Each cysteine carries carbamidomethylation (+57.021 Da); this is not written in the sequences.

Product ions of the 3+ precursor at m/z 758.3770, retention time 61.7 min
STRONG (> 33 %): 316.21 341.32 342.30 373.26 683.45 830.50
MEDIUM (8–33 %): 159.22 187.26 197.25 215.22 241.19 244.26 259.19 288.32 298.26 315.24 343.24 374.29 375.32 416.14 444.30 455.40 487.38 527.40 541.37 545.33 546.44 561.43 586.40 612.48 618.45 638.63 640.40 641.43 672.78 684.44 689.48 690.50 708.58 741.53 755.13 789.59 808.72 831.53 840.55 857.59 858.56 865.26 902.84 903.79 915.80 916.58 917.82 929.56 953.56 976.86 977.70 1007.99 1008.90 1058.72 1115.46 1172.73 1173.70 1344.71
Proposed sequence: [+27.9949]-TEGGATLTVKDDQVFPMNPPK
Reliability: high
PTMs: formylation on the N-terminus | Formula: C99H157N25O34S | Theoretical neutral mass: 2272.1045 Da | Precursor error: +2.0 ppm | Explained intensity: 59% | Cleavages seen: 15 of 20 | Neutral mass: 2272.109 Da | Residues whose order the peaks leave open: T1-E2, T8-V9, K10-D11, D12-Q13, P20-K21
Peak identities: 341.32 (y3), 683.45 (y6), 373.26 (b4), 830.50 (y7), 316.21 (b3), 684.44 (y6 13C), 915.80 (y16(2+)), 831.53 (y7 13C), 444.30 (b5), 244.26 (y2), 527.40 (b6-H2O), 586.40 (y5), 865.26 (y15(2+)), 259.19 (b2), 741.53 (b8-H2O), 708.58 (y12(2+)), 1172.73 (y10), 1344.71 (b13), 298.26 (b3-H2O), 808.72 (y14(2+)), 929.56 (y8), 640.40 (b7-H2O), 241.19 (b2-H2O), 545.33 (b6), 455.40 (y4), 672.78 (y19(3+) or b13(2+)), 374.29 (b4 13C), 840.55 (b9-H2O), 1173.70 (y10 13C), 1007.99 (y19(2+))

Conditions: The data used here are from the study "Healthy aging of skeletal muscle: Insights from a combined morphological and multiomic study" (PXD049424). The sample was taken from Homo sapiens. Experimental condition: material: skeletal muscle biopsy; clinical group: healthy (no neuromuscular disorder); extract: whole tissue protein lysate, tryptic digest. Protein digestion was performed with trypsin. The instrument was Orbitrap Fusion Lumos, and the fragmentation method was HCD. Expect fragment mass errors of up to 0.5 m/z.